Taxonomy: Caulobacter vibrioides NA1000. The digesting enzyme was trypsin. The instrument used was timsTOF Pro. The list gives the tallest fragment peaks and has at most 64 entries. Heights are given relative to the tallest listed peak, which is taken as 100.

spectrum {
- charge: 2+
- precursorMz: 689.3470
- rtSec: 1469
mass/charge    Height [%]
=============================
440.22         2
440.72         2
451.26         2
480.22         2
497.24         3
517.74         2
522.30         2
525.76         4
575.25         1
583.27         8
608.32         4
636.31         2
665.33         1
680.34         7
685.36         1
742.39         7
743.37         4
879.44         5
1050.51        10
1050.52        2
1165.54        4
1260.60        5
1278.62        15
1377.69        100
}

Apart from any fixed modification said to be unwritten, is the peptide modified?
None.

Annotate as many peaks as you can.
451.26  y(3)+ +LYR
522.30  y(4)+ +A
685.36  y(5)+ +Y
742.39  y(6)+ +G
879.44  y(7)+ +H
440.22  y(7)++
497.24  y(8)++ +N
1050.51  y(9)+ +G
525.76  y(9)++
1165.54  y(10)+ +D
583.27  y(10)++
1278.62  y(11)+ +L
636.31  b(6)+
1260.60  y(11)-H2O+
680.34  precursor-H2O++
1377.69  precursor+

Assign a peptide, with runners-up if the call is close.
  VLDGNHGYALYR (confidence 99%)

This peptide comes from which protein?
Chaperone protein dnaK (CCNA_01543, A0A0H3C6X4), residues 313 to 324.

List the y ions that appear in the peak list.
y3, y4, y5, y6, y7, y8, y9, y10 and y11.

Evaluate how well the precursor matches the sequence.
That is an error of -3.1 ppm, since the calculated m/z is 689.3491.

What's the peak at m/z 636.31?
That peak, m/z 636.31, is b(6)+: the first 6 residues (VLDGNH), charge 1+.